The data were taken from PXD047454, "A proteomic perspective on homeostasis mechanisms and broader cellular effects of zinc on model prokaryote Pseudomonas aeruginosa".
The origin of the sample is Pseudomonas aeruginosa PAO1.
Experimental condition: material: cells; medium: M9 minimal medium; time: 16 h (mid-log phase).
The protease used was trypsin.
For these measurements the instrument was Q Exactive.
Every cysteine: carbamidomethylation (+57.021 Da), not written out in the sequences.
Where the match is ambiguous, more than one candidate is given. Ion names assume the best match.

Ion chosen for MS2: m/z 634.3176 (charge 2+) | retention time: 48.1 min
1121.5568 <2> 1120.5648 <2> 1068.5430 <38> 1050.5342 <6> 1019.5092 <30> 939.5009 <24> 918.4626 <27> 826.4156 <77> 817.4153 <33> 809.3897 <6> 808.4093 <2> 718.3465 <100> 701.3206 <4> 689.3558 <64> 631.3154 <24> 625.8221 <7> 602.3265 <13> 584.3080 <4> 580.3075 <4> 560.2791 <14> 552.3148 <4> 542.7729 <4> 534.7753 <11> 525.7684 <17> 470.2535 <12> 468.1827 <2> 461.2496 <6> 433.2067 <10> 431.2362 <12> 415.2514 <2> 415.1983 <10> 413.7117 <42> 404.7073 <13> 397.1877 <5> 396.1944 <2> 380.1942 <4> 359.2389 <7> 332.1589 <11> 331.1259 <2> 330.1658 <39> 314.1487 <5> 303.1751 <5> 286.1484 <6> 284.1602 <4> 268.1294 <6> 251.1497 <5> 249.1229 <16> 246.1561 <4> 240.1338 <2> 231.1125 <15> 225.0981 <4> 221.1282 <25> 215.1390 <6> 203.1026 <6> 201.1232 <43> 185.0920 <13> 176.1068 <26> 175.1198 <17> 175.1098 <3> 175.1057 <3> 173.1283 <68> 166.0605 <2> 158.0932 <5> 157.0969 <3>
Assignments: {"175.1198": "y1", "303.1751": "y2", "431.2362": "y3", "560.2791": "y4", "631.3154": "y5", "718.3465": "y6", "817.4153": "y7", "918.4626": "y8", "1019.5092": "y9", "1120.5648": "y10", "249.1229": "b2", "158.0932": "y1-NH3", "286.1484": "y2-NH3", "701.3206": "y6-NH3", "231.1125": "b2-H2O", "332.1589": "b3-H2O", "433.2067": "b4-H2O", "221.1282": "a2"}
Suggested sequence: FTTTVSAEQQR
Confidence: near certain
Calculated monoisotopic mass: 1266.6204 Da
Precursor mass error: +0.2 ppm
Matched intensity: 36%
Backbone bonds with an ion: 10 of 10
Residues whose order the peaks leave open: none
Probable co-eluting peptide: TVEIHSNEIAR, charge 2, m/z 634.83; its peaks: b2 201.1232, y2 246.1561, b3 330.1658, y3 359.2389, b5 580.3075, y5 602.3265, y6 689.3558, y7 826.4156, y8 939.5009, y9 1068.5430